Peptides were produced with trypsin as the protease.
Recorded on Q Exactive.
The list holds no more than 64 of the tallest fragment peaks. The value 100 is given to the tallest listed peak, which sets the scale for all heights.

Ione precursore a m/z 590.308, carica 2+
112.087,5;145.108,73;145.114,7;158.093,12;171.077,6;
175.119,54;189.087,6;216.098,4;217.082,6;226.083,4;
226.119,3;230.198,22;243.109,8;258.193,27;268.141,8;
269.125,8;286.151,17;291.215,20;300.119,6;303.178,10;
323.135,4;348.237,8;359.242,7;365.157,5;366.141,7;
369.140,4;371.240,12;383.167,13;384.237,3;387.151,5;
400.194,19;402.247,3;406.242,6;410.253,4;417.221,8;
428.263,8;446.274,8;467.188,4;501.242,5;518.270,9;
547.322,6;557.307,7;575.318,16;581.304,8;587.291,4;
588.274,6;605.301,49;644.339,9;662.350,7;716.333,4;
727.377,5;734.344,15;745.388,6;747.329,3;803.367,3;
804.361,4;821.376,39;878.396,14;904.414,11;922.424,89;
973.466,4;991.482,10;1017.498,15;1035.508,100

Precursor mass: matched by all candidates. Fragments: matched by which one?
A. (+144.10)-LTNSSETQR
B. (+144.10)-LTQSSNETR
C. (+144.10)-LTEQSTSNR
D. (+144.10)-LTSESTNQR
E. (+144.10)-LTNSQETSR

D, which is (+144.10)-LTSESTNQR.

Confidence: 99%
Ion assignments:
mz,ion
922.424,y8+
145.108,cleaved tag
175.119,y1+
605.301,y5+
821.376,y7+
258.193,b1+
230.198,a1+
400.194,y3-NH3+
286.151,y2-NH3+
575.318,b4+
734.344,y6+
158.093,y1-NH3+
904.414,y8-H2O+
303.178,y2+
644.339,b5-H2O+
518.270,y4+
428.263,b3-H2O+
446.274,b3+
417.221,y3+
243.109,int NQ
581.304,precursor-H2O++
662.350,b5+
557.307,b4-H2O+
359.242,b2+
217.082,int SE
745.388,b6-H2O+
171.077,int TS-H2O
189.087,int TS
588.274,y5-NH3+
547.322,a4+
112.087,imm R-NH3
501.242,y4-NH3+
716.333,y6-H2O+
216.098,int TN
587.291,y5-H2O+
803.367,y7-H2O+